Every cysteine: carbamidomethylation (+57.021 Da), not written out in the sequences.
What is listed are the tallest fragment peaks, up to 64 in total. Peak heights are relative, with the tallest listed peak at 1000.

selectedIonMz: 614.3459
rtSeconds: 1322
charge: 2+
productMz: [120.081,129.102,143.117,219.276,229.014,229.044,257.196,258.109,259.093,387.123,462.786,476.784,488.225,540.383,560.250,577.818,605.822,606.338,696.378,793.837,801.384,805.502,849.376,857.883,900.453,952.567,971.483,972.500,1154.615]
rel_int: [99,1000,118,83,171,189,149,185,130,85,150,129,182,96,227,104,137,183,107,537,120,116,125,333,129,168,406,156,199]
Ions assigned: 560.250 (y4); 801.384 (y6 +IQ); 900.453 (y7 +V); 971.483 (y8 +A); 257.196 (b2 +KK); 540.383 (b5 +AVI); 805.502 (b7 +QH); 952.567 (b8 +F); 476.784 (b8^2); 258.109 (y2-H2O); 259.093 (y2-NH3); 605.822 (parent-NH3^2); 120.081 (F immonium)
Candidates, best first:
1. KKAVIQHFQE 0.99
Modified residues: none
Chemical formula: C56H90N16O15
Precursor mass error: +0.1 ppm
Protein's organism: Homo sapiens
Precursor neutral mass: 1226.677 Da

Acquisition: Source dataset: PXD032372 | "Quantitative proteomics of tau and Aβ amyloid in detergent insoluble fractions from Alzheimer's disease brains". Sample from Homo sapiens. Sample details: material: frontal cortex; clinical group: Alzheimer's disease. Proteolytic enzyme: Lys-N. Instrument and fragmentation method: Orbitrap Eclipse, HCD.